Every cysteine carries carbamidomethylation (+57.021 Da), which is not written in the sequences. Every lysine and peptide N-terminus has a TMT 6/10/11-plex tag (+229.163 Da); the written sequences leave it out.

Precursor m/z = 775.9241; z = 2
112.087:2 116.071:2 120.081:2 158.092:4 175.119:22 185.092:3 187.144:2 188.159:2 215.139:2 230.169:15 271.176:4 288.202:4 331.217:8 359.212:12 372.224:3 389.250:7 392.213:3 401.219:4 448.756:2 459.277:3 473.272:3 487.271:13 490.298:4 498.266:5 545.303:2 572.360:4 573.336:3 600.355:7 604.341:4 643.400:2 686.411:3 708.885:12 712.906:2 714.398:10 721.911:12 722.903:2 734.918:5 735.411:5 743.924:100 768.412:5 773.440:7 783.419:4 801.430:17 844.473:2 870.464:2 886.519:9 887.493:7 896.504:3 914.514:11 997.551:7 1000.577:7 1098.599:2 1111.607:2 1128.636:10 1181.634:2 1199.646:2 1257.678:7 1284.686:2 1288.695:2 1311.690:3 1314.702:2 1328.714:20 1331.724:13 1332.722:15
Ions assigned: 175.12 = y_1; 288.20 = y_2; 389.25 = y_3; 490.30 = y_4; 359.21 = b_1; 487.27 = b_2; 600.36 = b_3; 714.40 = b_4; 801.43 = b_5; 914.51 = b_6; 158.09 = y_1-NH3; 271.18 = y_2-NH3; 372.22 = y_3-NH3; 473.27 = y_4-NH3; 573.34 = y_5-CH4SO; 887.49 = y_8-CH4SO; 1000.58 = y_9-CH4SO; 1128.64 = y_10-CH4SO; 783.42 = b_5-H2O; 896.50 = b_6-H2O; 997.55 = b_7-CH4SO; 1098.60 = b_8-CH4SO; 1199.65 = b_9-CH4SO; 331.22 = a_1; 459.28 = a_2; 572.36 = a_3; 773.44 = a_5; 886.52 = a_6; 743.92 = precursor-CH4SO²⁺; 112.09 = R-NH3 immonium; 230.17 = cleaved tag
Interpretation: EQLNSLM[+15.9949]TTLR 99%
Modifications: oxidation on M7 | Mass error: -0.0 ppm | Bond coverage: 10 of 10 | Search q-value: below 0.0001 | Precursor neutral mass: 1549.834 Da

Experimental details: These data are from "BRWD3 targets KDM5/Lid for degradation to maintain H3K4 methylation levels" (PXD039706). Taxonomy: Drosophila melanogaster. Conditions of this sample: material: embryos; time: 18-24 h after egg laying; extract: anti-HA immunoprecipitation; mixed conditions: BRWD3-HA IP and Oregon-R control IP, 3 replicates each. The proteins had been digested by trypsin. Precursors were fragmented using HCD; instrument: Orbitrap Fusion.